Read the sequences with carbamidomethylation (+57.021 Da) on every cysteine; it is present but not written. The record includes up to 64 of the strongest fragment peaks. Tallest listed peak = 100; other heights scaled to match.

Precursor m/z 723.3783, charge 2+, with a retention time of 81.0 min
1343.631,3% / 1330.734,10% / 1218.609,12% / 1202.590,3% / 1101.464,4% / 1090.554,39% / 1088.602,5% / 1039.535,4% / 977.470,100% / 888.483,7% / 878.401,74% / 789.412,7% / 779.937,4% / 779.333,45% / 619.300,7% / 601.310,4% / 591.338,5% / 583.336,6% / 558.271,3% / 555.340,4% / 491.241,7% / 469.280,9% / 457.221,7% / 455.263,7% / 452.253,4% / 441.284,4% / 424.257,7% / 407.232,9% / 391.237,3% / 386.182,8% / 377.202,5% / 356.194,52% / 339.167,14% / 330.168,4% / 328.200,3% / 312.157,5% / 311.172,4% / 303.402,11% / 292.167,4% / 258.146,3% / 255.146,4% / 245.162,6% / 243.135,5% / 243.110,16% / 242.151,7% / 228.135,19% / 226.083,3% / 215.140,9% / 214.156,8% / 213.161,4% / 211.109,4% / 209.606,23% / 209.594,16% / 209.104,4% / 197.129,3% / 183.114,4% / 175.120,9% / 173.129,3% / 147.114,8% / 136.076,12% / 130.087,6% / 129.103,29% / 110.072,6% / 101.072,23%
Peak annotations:
101.07,Imm-Q
175.12,y1
211.11,b2-NH3
213.16,int IV
214.16,int QI-CO
228.14,b2
242.15,int QI
243.11,int NQ
328.20,a3
339.17,b3-NH3
356.19,b3
377.20,y3
441.28,a4
452.25,b4-NH3
455.26,int NQIV
469.28,b4
491.24,y4
619.30,y5
779.33,y6
878.40,y7
977.47,y8
1090.55,y9
1218.61,y10
Candidates, best first: {"LNQIVVCQNMAR": "99%"}
Precursor mass error: +9.8 ppm
Explained intensity: 63%
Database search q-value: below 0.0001
From protein: Mitochondrial inner membrane protease ATP23 (Dmel\CG5131, Q9VJD0)
Residues whose order the peaks leave open: L1-N2, M10-A11

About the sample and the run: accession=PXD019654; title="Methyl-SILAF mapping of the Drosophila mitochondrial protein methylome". This sample is of Drosophila melanogaster origin. Digestion: trypsin. Which fragmentation method? HCD.